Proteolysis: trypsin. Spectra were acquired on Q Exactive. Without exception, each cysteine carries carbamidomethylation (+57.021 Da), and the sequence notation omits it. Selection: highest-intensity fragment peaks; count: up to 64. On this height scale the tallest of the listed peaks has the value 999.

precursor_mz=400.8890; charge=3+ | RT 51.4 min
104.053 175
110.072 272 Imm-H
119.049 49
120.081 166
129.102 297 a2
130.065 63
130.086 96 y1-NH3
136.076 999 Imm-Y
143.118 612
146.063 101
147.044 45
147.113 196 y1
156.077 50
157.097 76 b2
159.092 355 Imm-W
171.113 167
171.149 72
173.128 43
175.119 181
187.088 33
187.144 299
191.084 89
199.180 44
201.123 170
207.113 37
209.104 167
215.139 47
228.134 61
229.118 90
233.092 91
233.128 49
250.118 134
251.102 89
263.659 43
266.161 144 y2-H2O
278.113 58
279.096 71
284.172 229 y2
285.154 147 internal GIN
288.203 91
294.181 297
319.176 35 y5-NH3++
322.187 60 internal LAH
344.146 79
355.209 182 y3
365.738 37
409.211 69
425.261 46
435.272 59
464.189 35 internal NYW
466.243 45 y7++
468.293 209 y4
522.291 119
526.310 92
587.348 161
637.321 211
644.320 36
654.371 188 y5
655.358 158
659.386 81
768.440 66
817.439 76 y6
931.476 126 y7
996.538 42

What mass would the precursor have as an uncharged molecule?
It is 1199.645 Da, since (m/z − 1.00728) × 3 gives that value.

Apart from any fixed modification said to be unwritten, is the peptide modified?
No modification to report.

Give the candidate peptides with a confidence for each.
VGINYWLAHK
Match probability: 0.99

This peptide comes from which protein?
Alpha-lactalbumin (LALBA, P00711, Bos taurus), residues 118 to 127.